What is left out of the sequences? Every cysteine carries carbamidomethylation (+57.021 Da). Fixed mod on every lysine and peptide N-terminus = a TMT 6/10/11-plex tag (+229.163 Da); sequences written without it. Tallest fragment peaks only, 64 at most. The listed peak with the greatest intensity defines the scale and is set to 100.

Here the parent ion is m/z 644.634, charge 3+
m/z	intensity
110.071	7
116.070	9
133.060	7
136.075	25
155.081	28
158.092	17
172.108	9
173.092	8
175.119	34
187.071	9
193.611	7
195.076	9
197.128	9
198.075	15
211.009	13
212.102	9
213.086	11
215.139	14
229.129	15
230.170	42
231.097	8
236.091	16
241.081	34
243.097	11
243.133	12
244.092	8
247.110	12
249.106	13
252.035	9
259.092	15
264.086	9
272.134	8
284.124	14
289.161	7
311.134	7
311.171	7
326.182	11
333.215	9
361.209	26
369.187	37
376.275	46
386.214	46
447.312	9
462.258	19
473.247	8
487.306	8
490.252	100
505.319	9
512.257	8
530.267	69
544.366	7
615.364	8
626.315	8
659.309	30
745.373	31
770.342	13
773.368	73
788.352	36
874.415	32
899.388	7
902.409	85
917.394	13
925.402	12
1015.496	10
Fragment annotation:
155.081 internal PG
158.092 y1-NH3+
175.119 y1+
187.071 internal GE
193.611 y4++
212.102 internal PGG
215.139 internal EL-CO
230.170 whole tag
231.097 internal EE-CO
241.081 internal EE-H2O
243.133 internal EL
259.092 internal EE
272.134 y3-NH3+
284.124 internal EPG
289.161 y3+
333.215 a1+
361.209 b1+
369.187 y4-NH3+
386.214 y4+
462.258 a2+
473.247 y5+
490.252 b2+
512.257 y6-H2O+
530.267 y6+
626.315 b4-H2O+
659.309 y7+
745.373 a5+
770.342 y8-H2O+
773.368 b5+
788.352 y8+
874.415 a6+
899.388 y9-H2O+
902.409 b6+
917.394 y9+
1015.496 b7+
Best candidate: MEPGEELEEEGSPGGR, probability 0.99
Modifications: only the fixed ones
Chemical formula: C76[13C]4H127N20[15N]O32S
Cleavages seen: 12 of 15
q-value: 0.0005
Protein's organism: Homo sapiens
Observed mass: 1930.880 Da
Stretches of unproven order: P3-E5

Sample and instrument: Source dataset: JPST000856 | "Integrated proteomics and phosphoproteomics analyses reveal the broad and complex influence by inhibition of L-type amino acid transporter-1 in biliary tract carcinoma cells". Organism(s): Homo sapiens. Conditions of this sample: strain: KKU-055; material: biliary tract cancer cells; extract: whole proteome. Cleavage enzyme: trypsin. Acquisition was done on Q Exactive.